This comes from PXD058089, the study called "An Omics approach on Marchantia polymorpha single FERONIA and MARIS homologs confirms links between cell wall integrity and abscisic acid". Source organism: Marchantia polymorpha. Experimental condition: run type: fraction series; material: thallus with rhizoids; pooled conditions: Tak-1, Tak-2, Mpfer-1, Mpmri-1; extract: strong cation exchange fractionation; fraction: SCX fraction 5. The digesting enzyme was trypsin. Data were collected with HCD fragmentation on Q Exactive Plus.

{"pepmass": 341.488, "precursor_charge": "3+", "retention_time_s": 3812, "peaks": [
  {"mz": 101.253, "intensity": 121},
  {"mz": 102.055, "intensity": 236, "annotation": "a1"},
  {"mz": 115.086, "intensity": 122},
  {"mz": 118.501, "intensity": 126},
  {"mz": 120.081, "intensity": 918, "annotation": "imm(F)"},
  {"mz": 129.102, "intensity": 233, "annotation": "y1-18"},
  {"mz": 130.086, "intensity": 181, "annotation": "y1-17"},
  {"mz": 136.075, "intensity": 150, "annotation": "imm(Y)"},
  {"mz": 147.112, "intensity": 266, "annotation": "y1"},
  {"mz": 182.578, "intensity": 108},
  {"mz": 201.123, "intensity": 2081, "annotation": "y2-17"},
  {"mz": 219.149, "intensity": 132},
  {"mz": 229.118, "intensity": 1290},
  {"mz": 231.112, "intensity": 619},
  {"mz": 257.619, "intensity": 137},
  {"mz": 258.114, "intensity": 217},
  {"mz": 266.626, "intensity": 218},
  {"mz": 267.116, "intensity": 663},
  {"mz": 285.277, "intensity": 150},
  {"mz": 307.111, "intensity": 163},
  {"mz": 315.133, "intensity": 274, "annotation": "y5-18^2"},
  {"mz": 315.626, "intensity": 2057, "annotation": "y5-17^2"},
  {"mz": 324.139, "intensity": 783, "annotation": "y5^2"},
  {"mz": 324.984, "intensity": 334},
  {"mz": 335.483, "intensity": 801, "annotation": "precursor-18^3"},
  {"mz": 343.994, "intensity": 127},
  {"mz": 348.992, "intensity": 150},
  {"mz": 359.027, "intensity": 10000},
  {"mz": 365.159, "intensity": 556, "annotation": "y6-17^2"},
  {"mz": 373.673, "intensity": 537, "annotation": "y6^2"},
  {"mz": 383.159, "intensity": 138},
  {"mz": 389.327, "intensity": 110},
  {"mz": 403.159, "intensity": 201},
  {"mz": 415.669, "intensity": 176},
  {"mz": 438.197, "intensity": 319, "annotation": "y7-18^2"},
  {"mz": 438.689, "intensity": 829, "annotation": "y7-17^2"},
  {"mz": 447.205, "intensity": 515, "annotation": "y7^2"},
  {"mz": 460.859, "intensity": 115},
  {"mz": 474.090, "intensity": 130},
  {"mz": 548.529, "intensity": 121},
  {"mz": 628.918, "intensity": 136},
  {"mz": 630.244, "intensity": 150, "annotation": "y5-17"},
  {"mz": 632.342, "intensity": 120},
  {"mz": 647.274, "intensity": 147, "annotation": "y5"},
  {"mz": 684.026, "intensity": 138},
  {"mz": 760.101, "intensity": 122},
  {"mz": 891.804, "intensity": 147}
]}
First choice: EFVDLYAK with a calcium ion in place of two protons (+37.947 Da); the site is not settled (90%)